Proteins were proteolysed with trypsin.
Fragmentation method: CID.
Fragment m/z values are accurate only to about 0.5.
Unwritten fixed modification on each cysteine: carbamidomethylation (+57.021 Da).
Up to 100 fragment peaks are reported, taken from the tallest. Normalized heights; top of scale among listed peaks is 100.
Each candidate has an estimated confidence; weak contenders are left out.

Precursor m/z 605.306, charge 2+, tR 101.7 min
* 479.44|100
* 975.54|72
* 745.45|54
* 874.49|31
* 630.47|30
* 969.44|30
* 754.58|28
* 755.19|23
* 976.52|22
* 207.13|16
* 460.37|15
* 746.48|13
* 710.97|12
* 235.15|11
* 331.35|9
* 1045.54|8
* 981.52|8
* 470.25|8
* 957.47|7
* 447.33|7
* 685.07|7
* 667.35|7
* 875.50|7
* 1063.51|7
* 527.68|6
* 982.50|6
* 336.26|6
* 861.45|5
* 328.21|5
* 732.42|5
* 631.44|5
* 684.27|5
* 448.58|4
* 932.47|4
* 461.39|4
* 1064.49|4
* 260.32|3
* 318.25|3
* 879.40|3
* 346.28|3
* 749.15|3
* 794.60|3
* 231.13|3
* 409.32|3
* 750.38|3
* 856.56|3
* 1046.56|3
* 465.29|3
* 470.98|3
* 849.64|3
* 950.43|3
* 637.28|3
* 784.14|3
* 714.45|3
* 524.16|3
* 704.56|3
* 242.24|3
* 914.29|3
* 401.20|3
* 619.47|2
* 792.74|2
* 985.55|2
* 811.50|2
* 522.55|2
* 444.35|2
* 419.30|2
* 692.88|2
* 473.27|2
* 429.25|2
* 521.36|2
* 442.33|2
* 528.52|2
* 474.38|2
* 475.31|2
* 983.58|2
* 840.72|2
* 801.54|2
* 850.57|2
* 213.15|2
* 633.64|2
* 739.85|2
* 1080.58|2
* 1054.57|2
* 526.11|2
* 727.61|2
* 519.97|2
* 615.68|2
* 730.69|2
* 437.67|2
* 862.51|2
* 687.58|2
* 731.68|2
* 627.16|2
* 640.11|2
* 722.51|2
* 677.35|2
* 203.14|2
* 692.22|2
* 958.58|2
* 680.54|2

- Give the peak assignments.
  [(207.13, "a2+"), (235.15, "b2+"), (242.24, "y2-H2O+"), (260.32, "y2+"), (318.25, "b3-H2O+"), (331.35, "y3+"), (336.26, "b3+"), (442.33, "y4-H2O+"), (460.37, "y4+"), (461.39, "y4+ isotope"), (465.29, "b4+"), (479.44, "y9-H2O++"), (630.47, "y6+"), (631.44, "y6+ isotope"), (637.28, "b6+"), (732.42, "b7-H2O+"), (745.45, "y7+"), (746.48, "y7+ isotope"), (750.38, "b7+"), (856.56, "y8-H2O+"), (861.45, "b8-H2O+"), (862.51, "b8-H2O+ isotope"), (874.49, "y8+"), (875.50, "y8+ isotope"), (879.40, "b8+"), (932.47, "b9-H2O+"), (950.43, "b9+"), (957.47, "y9-H2O+"), (975.54, "y9+"), (976.52, "y9+ isotope"), (1045.54, "b10-H2O+"), (1046.56, "b10-H2O+ isotope"), (1063.51, "b10+"), (1064.49, "b10+ isotope")]

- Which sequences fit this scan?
  #1 SFTEDGLEALK - 0.99

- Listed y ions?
  y2, y3, y4, y6, y7, y8 and y9.